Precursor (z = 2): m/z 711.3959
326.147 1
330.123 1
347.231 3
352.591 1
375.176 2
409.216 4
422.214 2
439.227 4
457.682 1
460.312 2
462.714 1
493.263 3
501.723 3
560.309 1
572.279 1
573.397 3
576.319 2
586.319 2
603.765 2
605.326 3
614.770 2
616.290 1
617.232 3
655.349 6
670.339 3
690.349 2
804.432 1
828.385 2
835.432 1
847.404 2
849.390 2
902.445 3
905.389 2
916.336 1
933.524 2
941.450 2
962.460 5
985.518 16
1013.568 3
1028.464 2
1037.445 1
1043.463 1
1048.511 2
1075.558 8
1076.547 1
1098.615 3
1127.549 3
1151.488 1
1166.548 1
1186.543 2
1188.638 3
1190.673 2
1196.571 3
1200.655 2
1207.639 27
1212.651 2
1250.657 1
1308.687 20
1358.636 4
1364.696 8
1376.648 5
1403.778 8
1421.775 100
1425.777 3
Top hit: ITH(cam)YNYLILSK (confidence 90%)
Elemental formula: C67H104N16O18
Calculated mass: 1420.7715 Da
Cleavages seen: 8 of 10
Protein: Complement C5 (C5, P01031)
Position in protein: 496-506
Taxon: Homo sapiens
Residues whose order the peaks leave open: N5-Y6, S10-K11
Peak assignments:
326.147 1 ?
330.123 1 ?
347.231 3 y3
352.591 1 ?
375.176 2 ?
409.216 4 b3
422.214 2 ?
439.227 4 ?
457.682 1 ?
460.312 2 y4
462.714 1 ?
493.263 3 ?
501.723 3 ?
560.309 1 ?
572.279 1 b4
573.397 3 y5
576.319 2 ?
586.319 2 b9-NH3 2+
603.765 2 ?
605.326 3 ?
614.770 2 ?
616.290 1 ?
617.232 3 ?
655.349 6 ?
670.339 3 ?
690.349 2 ?
804.432 1 ?
828.385 2 ?
835.432 1 ?
847.404 2 ?
849.390 2 b6
902.445 3 ?
905.389 2 ?
916.336 1 ?
933.524 2 ?
941.450 2 ?
962.460 5 b7
985.518 16 ?
1013.568 3 y8
1028.464 2 ?
1037.445 1 ?
1043.463 1 ?
1048.511 2 ?
1075.558 8 b8
1076.547 1 ?
1098.615 3 ?
1127.549 3 ?
1151.488 1 ?
1166.548 1 ?
1186.543 2 ?
1188.638 3 b9
1190.673 2 ?
1196.571 3 ?
1200.655 2 ?
1207.639 27 y9
1212.651 2 ?
1250.657 1 ?
1308.687 20 y10
1358.636 4 ?
1364.696 8 ?
1376.648 5 ?
1403.778 8 ?
1421.775 100 precursor
1425.777 3 ?

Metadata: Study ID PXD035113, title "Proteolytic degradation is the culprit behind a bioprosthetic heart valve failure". The biological material was derived from Homo sapiens. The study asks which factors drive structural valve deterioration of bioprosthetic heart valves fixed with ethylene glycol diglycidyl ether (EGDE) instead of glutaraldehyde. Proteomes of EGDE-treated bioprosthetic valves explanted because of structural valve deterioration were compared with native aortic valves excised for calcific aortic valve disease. The protein sample was treated with trypsin for digestion. Instrument of acquisition: maXis.